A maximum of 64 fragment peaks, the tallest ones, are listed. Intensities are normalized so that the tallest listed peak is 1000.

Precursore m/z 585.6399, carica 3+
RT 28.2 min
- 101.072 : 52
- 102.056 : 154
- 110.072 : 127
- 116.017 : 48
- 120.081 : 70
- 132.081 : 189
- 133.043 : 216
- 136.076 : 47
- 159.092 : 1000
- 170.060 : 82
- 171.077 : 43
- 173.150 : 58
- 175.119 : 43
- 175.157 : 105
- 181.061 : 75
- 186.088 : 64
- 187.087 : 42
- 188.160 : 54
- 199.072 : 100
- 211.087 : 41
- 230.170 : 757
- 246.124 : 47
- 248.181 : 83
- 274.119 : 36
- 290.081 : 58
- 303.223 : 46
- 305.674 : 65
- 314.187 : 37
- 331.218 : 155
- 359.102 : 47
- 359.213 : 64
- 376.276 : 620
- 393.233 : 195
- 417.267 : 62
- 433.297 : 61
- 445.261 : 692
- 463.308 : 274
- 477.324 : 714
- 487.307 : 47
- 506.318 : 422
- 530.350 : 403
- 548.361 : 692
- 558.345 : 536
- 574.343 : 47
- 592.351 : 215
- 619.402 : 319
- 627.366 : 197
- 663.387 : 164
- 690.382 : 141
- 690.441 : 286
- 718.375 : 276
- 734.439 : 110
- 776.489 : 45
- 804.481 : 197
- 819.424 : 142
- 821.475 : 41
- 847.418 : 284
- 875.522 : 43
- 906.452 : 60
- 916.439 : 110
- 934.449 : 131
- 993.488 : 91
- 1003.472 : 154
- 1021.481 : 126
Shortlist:
* [+229.1629]-TNLC[+57.0215]ESSWATK[+229.1629] - 0.99
Precursor mass error: -5.5 ppm | Intensity explained: 67% | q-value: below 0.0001 | Protein: Alcohol dehydrogenase 8a (adh8a, Q6P0S5) | Species: Danio rerio | Stretches of unproven order: none
Fragment matches: 102.056 = imm(E), 133.043 = imm(C(cam)), 159.092 = imm(W), 230.170 = whole tag, 246.124 = int(SW-CO), 274.119 = int(SW), 290.081 = int(C[+57.0215]E), 303.223 = a1, 331.218 = b1, 359.213 = y4-NH3 2+, 376.276 = y1, 417.267 = a2, 445.261 = b2, 477.324 = y2, 530.350 = a3, 548.361 = y3, 558.345 = b3, 690.382 = a4, 718.375 = b4, 734.439 = y4, 819.424 = a5, 821.475 = y5, 847.418 = b5, 906.452 = a6, 916.439 = b6-H2O, 934.449 = b6, 993.488 = a7, 1003.472 = b7-H2O, 1021.481 = b7
Probable co-eluting peptide: [+229.1629]-YLIANASQAESK[+229.1629] (3+), giving 463.308 = y2, 506.318 = b2, 592.351 = y3, 619.402 = b3, 663.387 = y4, 690.441 = b4, 804.481 = b5, 875.522 = b6

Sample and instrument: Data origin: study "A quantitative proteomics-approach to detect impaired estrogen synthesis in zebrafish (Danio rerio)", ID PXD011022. Sampled organism(s): Danio rerio. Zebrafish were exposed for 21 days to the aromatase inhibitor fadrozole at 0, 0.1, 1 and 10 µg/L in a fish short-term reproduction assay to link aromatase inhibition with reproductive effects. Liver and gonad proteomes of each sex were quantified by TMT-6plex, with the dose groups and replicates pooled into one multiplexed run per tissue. Experimental condition: material: testis; time: 21 days exposure. The enzyme used for digestion was trypsin. The instrument in this experiment was Q Exactive.